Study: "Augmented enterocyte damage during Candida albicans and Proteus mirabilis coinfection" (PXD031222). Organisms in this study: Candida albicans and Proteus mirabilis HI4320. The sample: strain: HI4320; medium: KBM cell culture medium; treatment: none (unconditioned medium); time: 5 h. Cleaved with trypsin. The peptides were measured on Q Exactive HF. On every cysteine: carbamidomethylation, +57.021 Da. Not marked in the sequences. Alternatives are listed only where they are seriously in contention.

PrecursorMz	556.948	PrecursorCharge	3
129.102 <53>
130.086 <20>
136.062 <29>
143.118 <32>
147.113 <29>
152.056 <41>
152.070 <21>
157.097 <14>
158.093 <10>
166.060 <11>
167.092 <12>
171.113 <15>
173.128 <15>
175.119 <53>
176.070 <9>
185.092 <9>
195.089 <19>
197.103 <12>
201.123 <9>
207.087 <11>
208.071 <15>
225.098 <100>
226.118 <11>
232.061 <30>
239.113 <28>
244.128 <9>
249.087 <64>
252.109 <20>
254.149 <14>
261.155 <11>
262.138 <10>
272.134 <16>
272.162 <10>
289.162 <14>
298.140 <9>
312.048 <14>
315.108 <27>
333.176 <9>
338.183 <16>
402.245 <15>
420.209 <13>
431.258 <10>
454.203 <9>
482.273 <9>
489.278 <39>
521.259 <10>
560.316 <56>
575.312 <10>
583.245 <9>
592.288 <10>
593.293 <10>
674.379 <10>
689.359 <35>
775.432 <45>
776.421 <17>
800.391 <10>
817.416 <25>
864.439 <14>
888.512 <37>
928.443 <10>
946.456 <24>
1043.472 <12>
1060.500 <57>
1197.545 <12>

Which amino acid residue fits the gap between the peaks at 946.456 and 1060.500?
The two peaks differ by 114.044; this matches asparagine (N), residue mass 114.043.

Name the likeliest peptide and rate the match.
VGITTHNEQEASLNR
Probability correct: 0.99

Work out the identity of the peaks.
129.102: a2, 157.097: b2, 158.093: y1-NH3, 175.119: y1, 254.149: int(GIT-H2O), 272.134: y2-NH3, 272.162: int(GIT), 289.162: y2, 402.245: y3, 454.203: int(TTHN), 489.278: y4, 560.316: y5, 689.359: y6, 800.391: y7-NH3, 817.416: y7, 928.443: y8-H2O, 946.456: y8, 1043.472: y9-NH3, 1060.500: y9

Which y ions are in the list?
y1, y2, y3, y4, y5, y6, y7, y8 and y9.

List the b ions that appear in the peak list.
b2.

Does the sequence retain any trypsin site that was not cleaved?
Count: 0.

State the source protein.
Aga operon transcriptional repressor (DeoR-family transcriptional regulator) (agaR, B4F1F1, Proteus mirabilis), residues 181 to 195.